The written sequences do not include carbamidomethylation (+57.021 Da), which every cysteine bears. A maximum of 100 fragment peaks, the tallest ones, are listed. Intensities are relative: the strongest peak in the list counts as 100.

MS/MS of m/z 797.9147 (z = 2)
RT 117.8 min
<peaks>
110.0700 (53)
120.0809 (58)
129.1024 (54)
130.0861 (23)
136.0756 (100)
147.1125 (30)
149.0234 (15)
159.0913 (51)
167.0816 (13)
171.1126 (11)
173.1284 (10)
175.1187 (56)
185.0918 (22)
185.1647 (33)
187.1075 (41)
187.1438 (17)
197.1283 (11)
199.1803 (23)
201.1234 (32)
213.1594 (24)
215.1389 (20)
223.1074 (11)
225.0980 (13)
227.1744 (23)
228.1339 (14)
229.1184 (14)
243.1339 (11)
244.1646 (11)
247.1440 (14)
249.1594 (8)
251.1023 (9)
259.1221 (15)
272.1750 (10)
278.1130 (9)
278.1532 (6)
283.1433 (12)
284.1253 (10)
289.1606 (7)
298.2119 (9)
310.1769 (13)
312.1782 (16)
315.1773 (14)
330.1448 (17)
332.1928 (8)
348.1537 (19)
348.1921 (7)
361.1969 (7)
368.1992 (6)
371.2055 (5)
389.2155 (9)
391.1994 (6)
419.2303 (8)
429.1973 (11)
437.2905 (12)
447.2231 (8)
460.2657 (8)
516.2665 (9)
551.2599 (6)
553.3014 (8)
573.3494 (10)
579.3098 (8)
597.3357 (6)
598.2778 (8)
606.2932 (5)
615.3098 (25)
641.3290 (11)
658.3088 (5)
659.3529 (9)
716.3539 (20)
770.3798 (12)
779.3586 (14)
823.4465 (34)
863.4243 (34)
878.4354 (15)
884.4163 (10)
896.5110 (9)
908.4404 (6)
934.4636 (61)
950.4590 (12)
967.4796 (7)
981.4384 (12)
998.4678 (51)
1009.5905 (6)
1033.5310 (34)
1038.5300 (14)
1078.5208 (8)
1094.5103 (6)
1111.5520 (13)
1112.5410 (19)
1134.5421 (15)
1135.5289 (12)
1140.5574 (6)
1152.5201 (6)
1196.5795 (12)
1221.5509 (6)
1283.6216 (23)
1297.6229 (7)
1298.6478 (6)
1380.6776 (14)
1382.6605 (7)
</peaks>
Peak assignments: y1 175.1187, imm(H) 110.0700, imm(W) 159.0913, y8 998.4678, b2 227.1744, a2 199.1803, y2 312.1782, y9 1111.5520, y6 770.3798, y8-17 981.4384, y5 641.3290, y7 884.4163, b3 298.2119, y10 1297.6229, y9-17 1094.5103, int. LAW 371.2055
Rank 1: LLAWINNELSEHR - 90%
Calculated mass: 1593.8263 Da; Matched intensity: 21%; Cleavages seen: 9 of 12; Neutral mass: 1593.815 Da

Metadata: The biological source of the sample is Schistosoma mansoni. Enzyme: trypsin.